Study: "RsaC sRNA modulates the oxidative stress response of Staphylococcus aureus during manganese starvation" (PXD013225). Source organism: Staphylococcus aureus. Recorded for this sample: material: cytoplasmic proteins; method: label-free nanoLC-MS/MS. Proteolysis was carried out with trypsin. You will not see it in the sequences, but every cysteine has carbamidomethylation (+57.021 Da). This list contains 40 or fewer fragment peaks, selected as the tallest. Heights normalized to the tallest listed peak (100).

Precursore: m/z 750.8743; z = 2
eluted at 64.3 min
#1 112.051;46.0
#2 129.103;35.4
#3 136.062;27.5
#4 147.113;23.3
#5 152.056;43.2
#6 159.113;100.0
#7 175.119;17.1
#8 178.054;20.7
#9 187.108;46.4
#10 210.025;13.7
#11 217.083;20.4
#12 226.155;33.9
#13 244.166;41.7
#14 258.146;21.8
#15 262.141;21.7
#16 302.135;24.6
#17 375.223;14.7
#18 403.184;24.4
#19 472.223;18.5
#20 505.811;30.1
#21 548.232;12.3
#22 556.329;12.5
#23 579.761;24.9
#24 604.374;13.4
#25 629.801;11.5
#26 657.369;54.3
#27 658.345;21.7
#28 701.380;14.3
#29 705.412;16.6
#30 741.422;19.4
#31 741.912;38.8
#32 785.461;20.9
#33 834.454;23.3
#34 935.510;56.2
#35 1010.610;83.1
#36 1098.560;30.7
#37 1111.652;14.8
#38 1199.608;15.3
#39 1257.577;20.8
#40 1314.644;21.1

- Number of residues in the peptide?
  Its length is 13 residues.

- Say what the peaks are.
  y1+ +K = 147.113 | y2+ +D = 262.141 | y3+ +I = 375.223 | y5+ +TK = 604.374 | y6+ +T = 705.412 | y7+ +E = 834.454 | y8+ +T = 935.510 | y9+ +Y = 1098.560 | y10+ +T = 1199.608 | y11+ +D = 1314.644 | b2+ +SV = 187.108 | b3+ +D = 302.135 | b4+ +T = 403.184 | y1-H2O+ = 129.103 | b5-H2O+ = 548.232 | a2+ = 159.113

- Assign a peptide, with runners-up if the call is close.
  #1 SVDTYTETTKIDK [0.99]
Apparently also in the isolation window: VGTMTPKKPNSALR (2+), giving y1+ = 175.119 | b3+ = 258.146 | y6+ = 657.369 | y7+ = 785.461 | y9+ = 1010.610 | y10+ = 1111.652